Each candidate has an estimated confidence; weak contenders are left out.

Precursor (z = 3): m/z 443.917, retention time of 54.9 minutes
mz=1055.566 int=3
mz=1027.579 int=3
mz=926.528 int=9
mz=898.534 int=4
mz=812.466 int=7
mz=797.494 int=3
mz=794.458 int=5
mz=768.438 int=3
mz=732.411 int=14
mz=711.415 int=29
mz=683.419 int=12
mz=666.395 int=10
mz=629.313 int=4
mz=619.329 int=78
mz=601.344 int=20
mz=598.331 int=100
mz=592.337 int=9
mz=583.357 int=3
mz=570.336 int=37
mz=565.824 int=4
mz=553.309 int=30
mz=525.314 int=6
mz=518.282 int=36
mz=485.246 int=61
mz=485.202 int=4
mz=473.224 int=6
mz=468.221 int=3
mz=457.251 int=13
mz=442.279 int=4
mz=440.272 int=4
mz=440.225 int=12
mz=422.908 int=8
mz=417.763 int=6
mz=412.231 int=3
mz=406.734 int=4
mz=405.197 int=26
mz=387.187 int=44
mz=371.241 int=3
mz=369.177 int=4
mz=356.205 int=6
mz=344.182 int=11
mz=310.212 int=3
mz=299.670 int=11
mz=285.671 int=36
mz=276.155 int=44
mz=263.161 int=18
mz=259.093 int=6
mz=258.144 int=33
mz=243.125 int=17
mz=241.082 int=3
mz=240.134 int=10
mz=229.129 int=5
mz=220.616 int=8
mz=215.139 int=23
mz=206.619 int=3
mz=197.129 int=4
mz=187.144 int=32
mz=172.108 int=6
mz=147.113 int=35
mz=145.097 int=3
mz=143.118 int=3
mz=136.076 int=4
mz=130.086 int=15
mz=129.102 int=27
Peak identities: y1 at 147.113, y2 at 276.155, y3 at 405.197, y4 at 518.282, y5 at 619.329, y6 at 732.411, y9^2+ at 565.824, y10^2+ at 601.344, b3 at 356.205, b4 at 485.246, b4^2+ at 243.125, b5 at 598.331, b5^2+ at 299.670, b6 at 711.415, b7 at 812.466, b7^2+ at 406.734, y1-H2O at 129.102, y1-NH3 at 130.086, y2-H2O at 258.144, y3-H2O at 387.187, y10-H2O^2+ at 592.337, b4-NH3 at 468.221, b7-H2O at 794.458, a2 at 172.108, a4 at 457.251, a5 at 570.336, a6 at 683.419, int LT-CO at 187.144, int LT-H2O at 197.129, int LT at 215.139, int EE-H2O at 241.082, int EE at 259.093, int TLE at 344.182, int TLEE at 473.224
Putative peptide: (+57.02)-AARELLTLEEK [probable]
PTMs: carbamidomethylation on the N-terminus | Chemical formula: C57H100N16O20 | Monoisotopic mass: 1328.7300 Da | Share of listed intensity explained: 78% | Protein's organism: Trichoplusia ni | Order not fixed by the main ion series: none

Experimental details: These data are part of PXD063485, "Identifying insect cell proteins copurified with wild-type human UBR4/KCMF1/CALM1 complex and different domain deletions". The biological source of the sample is Trichoplusia ni. Recorded for this sample: strain: High Five cells; material: purified recombinant human UBR4/KCMF1/CALM1 complex with copurified insect proteins; extract: HisTrap affinity and size-exclusion purification. The digest was prepared with trypsin. Peptides were fragmented with HCD and the spectra were recorded on Orbitrap Exploris 480.